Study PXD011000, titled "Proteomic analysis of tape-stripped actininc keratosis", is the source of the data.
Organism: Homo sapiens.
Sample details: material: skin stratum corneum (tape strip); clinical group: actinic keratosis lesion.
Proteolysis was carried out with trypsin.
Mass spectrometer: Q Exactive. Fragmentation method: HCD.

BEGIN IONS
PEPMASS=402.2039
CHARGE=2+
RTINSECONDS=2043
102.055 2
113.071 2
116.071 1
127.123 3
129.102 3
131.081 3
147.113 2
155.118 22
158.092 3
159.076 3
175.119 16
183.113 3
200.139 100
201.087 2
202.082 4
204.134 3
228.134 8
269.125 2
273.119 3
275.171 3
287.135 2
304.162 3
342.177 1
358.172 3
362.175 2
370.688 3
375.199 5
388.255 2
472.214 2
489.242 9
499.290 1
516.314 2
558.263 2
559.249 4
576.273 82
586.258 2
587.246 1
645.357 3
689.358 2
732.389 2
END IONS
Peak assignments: 175.119: y1 +R, 304.162: y2 +E, 375.199: y3 +A, 489.242: y4 +N, 576.273: y5 +S, 689.358: y6 +L, 228.134: b2 +[+57.0215]-GL, 158.092: y1-NH3, 287.135: y2-NH3, 358.172: y3-NH3, 472.214: y4-NH3, 558.263: y5-H2O, 559.249: y5-NH3, 200.139: a2, 201.087: int. AE, 202.082: int. SN, 273.119: int. SNA, 102.055: immonium E
Call: [+57.0215]-GLSNAER
ID confidence: highly likely, 85%
Mods: carbamidomethylation on the N-terminus
Calculated mass: 802.3933 Da
Intensity explained: 78%
Bonds covered: 6 of 6
Taxon: Homo sapiens
Residues whose order the peaks leave open: none